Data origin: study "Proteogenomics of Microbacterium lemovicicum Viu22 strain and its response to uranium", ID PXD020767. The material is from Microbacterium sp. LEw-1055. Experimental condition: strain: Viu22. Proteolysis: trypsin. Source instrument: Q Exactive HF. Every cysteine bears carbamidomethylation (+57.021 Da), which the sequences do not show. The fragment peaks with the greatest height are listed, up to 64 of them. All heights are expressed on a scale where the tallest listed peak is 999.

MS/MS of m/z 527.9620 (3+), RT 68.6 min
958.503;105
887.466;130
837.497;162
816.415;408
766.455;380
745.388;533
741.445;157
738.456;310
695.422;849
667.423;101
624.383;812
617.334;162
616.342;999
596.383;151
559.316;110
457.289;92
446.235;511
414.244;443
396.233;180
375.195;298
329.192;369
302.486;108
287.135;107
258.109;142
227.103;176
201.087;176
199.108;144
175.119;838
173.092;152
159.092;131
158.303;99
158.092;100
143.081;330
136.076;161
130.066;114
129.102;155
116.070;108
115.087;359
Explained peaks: 115.087 int. AA-CO, 143.081 int. AA, 158.092 y1-NH3, 173.092 int. AE-CO, 175.119 y1, 199.108 int. TP, 201.087 int. AE, 258.109 int. AEG, 287.135 y2-NH3, 375.195 y3, 396.233 b4-H2O, 414.244 b4, 446.235 y4, 559.316 y5, 616.342 y6, 624.383 b6, 667.423 a7, 695.422 b7, 745.388 y7, 766.455 b8, 816.415 y8, 837.497 b9, 887.466 y9, 958.503 y10
Putative peptide: RGVTPLAAAEGLAAER
Confidence in the match: 99%
Theoretical neutral mass: 1580.8635 Da
Bond coverage: 10 of 15
Order not shown by the fragments: R1-T4, P5-L6, A14-E15